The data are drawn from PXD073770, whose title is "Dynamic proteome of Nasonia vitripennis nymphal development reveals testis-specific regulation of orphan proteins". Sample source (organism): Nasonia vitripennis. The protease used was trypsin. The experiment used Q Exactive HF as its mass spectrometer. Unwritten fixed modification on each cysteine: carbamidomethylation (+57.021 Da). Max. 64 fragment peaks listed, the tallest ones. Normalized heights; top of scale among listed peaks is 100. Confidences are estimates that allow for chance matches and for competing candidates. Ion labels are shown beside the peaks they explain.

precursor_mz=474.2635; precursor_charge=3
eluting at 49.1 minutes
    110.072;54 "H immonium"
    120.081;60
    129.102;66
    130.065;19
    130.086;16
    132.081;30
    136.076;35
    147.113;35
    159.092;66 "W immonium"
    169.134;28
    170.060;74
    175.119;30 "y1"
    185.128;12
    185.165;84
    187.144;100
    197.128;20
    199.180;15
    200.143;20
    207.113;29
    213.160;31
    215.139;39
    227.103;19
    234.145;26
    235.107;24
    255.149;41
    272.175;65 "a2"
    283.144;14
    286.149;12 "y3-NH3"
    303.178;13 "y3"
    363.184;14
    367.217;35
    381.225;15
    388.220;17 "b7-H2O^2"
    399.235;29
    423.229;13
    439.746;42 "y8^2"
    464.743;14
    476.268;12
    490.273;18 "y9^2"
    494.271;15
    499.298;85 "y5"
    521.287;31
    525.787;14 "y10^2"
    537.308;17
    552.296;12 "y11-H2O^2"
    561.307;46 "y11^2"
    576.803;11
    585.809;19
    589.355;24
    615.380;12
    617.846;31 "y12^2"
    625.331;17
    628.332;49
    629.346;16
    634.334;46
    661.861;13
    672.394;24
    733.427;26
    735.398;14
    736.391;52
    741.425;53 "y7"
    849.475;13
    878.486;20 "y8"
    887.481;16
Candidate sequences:
1. WLAATHLEPVGAR, probability 0.99
Formula: C65H101N19O17 | Theoretical neutral mass: 1419.7623 Da | Precursor mass error: +4.5 ppm | Share of listed intensity explained: 30% | Backbone bonds with an ion: 9 of 12 | Taxon: Nasonia vitripennis | Neutral mass: 1419.769 Da | Order not shown by the fragments: L7-E8, P9-V10, G11-A12
Probably co-isolated: VLM(+15.99)ILESK [z=2] - 147.113 [y1], 213.160 [b2], 234.145 [y2], 476.268 [y4], 589.355 [y5], 736.391 [y6], 849.475 [y7]